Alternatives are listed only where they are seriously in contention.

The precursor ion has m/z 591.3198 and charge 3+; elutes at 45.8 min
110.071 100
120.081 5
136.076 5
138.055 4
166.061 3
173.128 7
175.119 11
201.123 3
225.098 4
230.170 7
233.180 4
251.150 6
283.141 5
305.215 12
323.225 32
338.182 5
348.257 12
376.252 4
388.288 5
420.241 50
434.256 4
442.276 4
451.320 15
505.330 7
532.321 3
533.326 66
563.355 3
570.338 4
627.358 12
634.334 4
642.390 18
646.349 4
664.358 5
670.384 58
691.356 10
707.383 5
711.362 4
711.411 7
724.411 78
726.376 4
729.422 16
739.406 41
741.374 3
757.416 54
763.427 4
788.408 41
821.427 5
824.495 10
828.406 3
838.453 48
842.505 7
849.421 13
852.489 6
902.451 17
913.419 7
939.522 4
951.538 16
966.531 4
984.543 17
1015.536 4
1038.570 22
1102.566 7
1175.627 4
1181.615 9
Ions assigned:
175.119,y1+ +R
634.334,y5+
691.356,y6+ +G
788.408,y7+ +P
902.451,y8+ +N
1015.536,y9+ +I
1102.566,y10+ +S
420.241,b1+ +(+304.21)-D
533.326,b2+ +I
670.384,b3+ +H
757.416,b4+ +S
984.543,b6+ +IN
442.276,y4-CH4SO+
570.338,y5-CH4SO+
627.358,y6-CH4SO+
724.411,y7-CH4SO+
838.453,y8-CH4SO+
951.538,y9-CH4SO+
1038.570,y10-CH4SO+
1175.627,y11-CH4SO+
739.406,b4-H2O+
852.489,b5-H2O+
966.531,b6-H2O+
505.330,a2+
642.390,a3+
729.422,a4+
173.128,internal SI-CO
201.123,internal SI
225.098,internal HS
251.150,internal IH
283.141,internal PGQ
338.182,internal IHS
110.071,immonium H
305.215,tag ion
Top hit: (+304.21)-DIHSINPGQLM(+15.99)AR 99%
Modifications: a TMTpro tag on the N-terminus and oxidation on M11; Molecular formula: C69[13C]7H127N21[15N]2O23S; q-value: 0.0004; From protein: STARD3 N-terminal like (Stard3nl, Q5U205); Species: Rattus norvegicus; Stretches of unproven order: Q9-A12

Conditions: The biological material was derived from Rattus norvegicus. Sample details: material: hippocampus; time: aged (70 weeks old at start); tmt mix: ethanol gavage and water gavage rats; fraction: 1. The proteins had been digested by trypsin. MS/MS acquired on Q Exactive HF.